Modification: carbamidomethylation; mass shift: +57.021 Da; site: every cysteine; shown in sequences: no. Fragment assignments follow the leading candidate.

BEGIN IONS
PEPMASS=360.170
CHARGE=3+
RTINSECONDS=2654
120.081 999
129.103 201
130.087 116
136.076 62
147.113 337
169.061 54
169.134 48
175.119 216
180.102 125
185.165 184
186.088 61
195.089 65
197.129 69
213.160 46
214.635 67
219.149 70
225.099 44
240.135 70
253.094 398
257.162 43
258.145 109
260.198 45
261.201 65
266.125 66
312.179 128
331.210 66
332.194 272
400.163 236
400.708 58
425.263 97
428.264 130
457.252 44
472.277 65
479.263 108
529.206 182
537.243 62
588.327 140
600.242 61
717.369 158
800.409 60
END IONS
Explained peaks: y1 +K at 147.113, y3 +GQ at 332.194, y4 +F at 479.263, y4(2+) at 240.135, b2 +DH at 253.094, b3 +F at 400.163, b4 +E at 529.206, b5 +A at 600.242, y1-H2O at 129.103, y1-NH3 at 130.087, y2-H2O at 257.162, y2-NH3 at 258.145, a2 at 225.099, int GQ at 186.088, imm(F) at 120.081
Proposed sequence: DHFEAFGQK, 0.99
Chemical formula: C49H67N13O15
Cleavages seen: 6 of 8
Neutral mass: 1077.488 Da
Order taken from the database: D1-H2, G7-Q8

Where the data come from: Biological source: Bombyx mori. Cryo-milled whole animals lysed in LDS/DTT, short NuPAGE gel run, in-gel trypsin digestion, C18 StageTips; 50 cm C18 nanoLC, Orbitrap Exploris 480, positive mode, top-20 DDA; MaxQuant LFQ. Conditions of this sample: material: whole animal; time: pupa, day 3 post-pupation; stage: pupa. The protease here was trypsin. Acquisition details: instrument Orbitrap Exploris 480, fragmentation HCD.